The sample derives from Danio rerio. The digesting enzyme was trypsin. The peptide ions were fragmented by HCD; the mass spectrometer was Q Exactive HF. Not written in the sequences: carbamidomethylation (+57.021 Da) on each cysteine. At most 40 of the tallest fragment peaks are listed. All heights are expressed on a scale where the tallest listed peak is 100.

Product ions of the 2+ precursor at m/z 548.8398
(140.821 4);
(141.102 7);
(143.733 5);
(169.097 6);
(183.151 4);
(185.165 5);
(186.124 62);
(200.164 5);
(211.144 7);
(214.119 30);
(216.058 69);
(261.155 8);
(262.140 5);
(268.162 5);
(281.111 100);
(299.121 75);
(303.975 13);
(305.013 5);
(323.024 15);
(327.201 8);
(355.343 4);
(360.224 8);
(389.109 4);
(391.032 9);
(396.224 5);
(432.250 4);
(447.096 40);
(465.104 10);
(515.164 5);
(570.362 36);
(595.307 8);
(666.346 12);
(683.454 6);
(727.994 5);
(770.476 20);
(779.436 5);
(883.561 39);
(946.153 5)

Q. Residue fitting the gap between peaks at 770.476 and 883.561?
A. It works out to 113.085, which fits leucine or isoleucine (L/I) (residue mass 113.084).

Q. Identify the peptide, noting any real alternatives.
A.
1. NVLSLPIVNK [almost certain]

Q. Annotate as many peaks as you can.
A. {"186.124": "a2", "883.561": "y8", "570.362": "y5", "214.119": "b2", "770.476": "y7", "360.224": "y3", "261.155": "y2", "327.201": "b3", "396.224": "b4-18"}

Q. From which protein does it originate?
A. Rod cGMP-specific 3',5'-cyclic phosphodiesterase subunit beta isoform X1 (pde6b, A0AC58IAR7), residues 383 to 392 (not unique: other genes encoding it, 2).

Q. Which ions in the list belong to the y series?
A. y2, y3, y5, y7 and y8.

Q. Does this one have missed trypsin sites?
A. None present.

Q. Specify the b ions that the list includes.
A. b2 and b3.